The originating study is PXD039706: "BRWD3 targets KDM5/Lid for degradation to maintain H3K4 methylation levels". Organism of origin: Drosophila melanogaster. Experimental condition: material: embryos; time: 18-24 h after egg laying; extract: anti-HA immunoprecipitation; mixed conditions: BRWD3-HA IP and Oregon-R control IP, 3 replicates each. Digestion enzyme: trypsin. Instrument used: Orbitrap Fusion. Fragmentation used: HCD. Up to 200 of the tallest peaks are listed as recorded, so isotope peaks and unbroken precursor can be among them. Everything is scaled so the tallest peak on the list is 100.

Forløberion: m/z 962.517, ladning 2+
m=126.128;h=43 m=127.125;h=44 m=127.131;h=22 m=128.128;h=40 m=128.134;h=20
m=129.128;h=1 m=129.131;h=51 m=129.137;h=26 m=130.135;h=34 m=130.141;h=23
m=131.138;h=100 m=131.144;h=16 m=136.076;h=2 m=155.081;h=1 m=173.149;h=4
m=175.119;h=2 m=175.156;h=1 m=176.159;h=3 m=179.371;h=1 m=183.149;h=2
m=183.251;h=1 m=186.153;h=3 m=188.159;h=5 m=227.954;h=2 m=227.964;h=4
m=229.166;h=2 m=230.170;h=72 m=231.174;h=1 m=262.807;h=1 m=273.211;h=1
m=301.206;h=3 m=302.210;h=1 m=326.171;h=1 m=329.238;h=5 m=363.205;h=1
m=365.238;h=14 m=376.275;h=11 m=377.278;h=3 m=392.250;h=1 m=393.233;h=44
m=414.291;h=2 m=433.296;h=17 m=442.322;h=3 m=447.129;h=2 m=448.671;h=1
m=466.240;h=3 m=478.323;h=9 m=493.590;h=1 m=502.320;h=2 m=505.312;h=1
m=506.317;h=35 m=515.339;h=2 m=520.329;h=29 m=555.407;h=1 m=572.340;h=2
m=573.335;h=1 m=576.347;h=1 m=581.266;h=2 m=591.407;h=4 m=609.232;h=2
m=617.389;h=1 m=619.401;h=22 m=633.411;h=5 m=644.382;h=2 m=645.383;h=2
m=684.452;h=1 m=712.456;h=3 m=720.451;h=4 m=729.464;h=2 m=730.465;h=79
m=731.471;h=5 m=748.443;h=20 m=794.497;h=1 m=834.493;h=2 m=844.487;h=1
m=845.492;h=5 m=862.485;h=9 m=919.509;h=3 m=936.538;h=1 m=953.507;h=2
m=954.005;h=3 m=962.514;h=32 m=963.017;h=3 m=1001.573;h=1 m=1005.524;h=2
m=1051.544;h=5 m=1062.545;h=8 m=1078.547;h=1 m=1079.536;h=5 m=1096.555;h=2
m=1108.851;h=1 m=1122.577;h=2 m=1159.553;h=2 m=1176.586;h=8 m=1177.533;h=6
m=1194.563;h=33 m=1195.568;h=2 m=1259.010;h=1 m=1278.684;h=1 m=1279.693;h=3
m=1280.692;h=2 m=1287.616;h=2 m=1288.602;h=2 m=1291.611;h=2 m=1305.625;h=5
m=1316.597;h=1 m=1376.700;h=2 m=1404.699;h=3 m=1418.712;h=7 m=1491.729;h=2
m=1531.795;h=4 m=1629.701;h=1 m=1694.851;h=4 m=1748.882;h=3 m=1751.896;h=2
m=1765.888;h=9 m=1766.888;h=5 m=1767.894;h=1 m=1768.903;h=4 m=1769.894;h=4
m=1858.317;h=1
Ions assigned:
376.275  y1
433.296  y2
520.329  y3
633.411  y4
730.465  y5
845.492  y6
1005.524  y7
1062.545  y8
1176.586  y9
1305.625  y10
1418.712  y11
1531.795  y12
393.233  b1
506.317  b2
619.401  b3
748.443  b4
862.485  b5
919.509  b6
1079.536  b7
1194.563  b8
1291.611  b9
1404.699  b10
1491.729  b11
502.320  y3-H2O
712.456  y5-H2O
1159.553  y9-NH3
1287.616  y10-H2O
1288.602  y10-NH3
1177.533  b8-NH3
365.238  a1
478.323  a2
591.407  a3
720.451  a4
834.493  a5
1051.544  a7
1376.700  a10
953.507  prec-H2O++
962.514  prec++
326.171  int(DPI)
447.129  int(NGC(cam)D)
136.076  immonium Y
230.170  whole tag
126.128  reporter
127.125  reporter
127.131  reporter
128.128  reporter
128.134  reporter
129.128  reporter
129.131  reporter
129.137  reporter
130.135  reporter
130.141  reporter
131.138  reporter
131.144  reporter
231.174  whole tag isotope
377.278  y1 isotope
731.471  y5 isotope
954.005  prec-H2O++ isotope
963.017  prec++ isotope
1195.568  b8 isotope
Sequences that fit:
- (tmt)-YLLENGC(cam)DPISGK(tmt): almost certain
Theoretical neutral mass: 1923.0177 Da | Share of listed intensity explained: 88% | Backbone bonds with an ion: 12 of 12 | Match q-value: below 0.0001 | Taxon: Drosophila melanogaster | Measured neutral mass: 1923.019 Da | Residues whose order the peaks leave open: none